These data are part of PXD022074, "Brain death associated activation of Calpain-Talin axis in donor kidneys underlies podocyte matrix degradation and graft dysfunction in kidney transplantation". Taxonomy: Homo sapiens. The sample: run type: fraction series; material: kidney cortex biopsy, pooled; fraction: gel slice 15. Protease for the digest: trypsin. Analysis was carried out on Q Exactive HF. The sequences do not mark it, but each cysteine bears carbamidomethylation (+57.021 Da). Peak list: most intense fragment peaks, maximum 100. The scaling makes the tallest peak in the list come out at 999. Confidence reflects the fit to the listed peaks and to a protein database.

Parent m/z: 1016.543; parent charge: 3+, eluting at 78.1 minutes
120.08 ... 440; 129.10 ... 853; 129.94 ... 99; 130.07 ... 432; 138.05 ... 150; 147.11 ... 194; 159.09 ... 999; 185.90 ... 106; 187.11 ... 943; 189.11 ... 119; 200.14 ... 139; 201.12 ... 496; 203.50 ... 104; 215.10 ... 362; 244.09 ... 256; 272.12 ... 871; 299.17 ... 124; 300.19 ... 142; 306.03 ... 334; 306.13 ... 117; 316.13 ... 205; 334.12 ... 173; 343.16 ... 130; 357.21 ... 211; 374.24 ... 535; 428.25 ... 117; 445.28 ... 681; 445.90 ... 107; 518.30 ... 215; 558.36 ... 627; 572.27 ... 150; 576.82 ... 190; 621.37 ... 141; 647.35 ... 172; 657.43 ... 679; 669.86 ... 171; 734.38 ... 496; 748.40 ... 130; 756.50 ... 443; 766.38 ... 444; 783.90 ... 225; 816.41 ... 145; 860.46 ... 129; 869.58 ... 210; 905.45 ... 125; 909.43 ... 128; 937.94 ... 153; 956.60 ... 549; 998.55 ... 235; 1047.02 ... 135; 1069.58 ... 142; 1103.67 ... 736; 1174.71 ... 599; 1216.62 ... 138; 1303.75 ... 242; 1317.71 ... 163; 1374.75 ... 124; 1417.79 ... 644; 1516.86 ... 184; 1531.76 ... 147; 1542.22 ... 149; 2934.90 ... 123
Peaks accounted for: y1 147.11; y3 374.24; y4 445.28; y5 558.36; y6 657.43; y7 756.50; y8 869.58; y9 956.60; y10 1103.67; y11 1174.71; y12 1303.75; y13 1417.79; y14 1516.86; b2 215.10; b3 272.12; b9 998.55; b10 1069.58; b11 1216.62; b13 1531.76; b13^2 766.38; y1-18 129.10; y3-17 357.21; y4-17 428.25; a2 187.11; internal-SL 201.12; internal-NE 244.09; internal-LAN 299.17; internal-SLV 300.19; internal-M[+15.9949]W-28 306.13; internal-WE 316.13; internal-M[+15.9949]W 334.12; internal-EVN 343.16; immonium F 120.08; immonium W 159.09
Interpretation: DVGLKKEDIAM[+15.9949]WEVNEAFSLVVLANIK [very high]
Chemical formula: C138H223N33O42S
Share of listed intensity explained: 74%
Bonds covered: 18 of 26
From protein: Acetyl-CoA acetyltransferase, mitochondrial (ACAT1, P24752)
Residues: 339-365
Protein's organism: Homo sapiens